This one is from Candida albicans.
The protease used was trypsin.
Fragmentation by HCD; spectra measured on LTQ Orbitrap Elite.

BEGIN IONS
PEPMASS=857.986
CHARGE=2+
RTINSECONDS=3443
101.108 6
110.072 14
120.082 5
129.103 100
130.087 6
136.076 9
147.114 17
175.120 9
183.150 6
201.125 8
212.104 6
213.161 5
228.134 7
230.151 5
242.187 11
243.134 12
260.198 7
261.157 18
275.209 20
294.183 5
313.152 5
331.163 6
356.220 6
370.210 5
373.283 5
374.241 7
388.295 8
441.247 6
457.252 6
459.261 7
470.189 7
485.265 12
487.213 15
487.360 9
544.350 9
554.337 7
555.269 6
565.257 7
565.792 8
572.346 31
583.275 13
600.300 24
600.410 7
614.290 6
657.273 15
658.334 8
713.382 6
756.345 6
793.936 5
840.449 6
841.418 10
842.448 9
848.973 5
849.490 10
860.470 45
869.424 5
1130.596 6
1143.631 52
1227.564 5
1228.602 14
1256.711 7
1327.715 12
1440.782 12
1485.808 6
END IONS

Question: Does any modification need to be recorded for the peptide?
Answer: No, none.

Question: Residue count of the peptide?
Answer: Residues: 16.

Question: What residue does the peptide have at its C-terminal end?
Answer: That is lysine (K).

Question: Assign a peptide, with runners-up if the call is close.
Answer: KTGTALPDETVDVLKK
P(correct): 99%
Alternative assignments: none found

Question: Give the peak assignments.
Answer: 101.108 = a1, 129.103 = y1-H2O, 130.087 = y1-NH3, 147.114 = y1, 230.151 = b2, 275.209 = y2, 331.163 = internal-TGTA, 370.210 = b4-H2O, 388.295 = y3, 441.247 = b5-H2O, 459.261 = b5, 487.360 = y4, 544.350 = a6, 554.337 = b6-H2O, 572.346 = b6, 657.273 = internal-PDETVD, 793.936 = y15 2+, 848.973 = prec-H2O 2+, 1143.631 = y10, 1228.602 = b12, 1256.711 = y11, 1440.782 = b14, 1485.808 = y14

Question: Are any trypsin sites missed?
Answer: Missed cleavage count: 2; located after K1 and K15.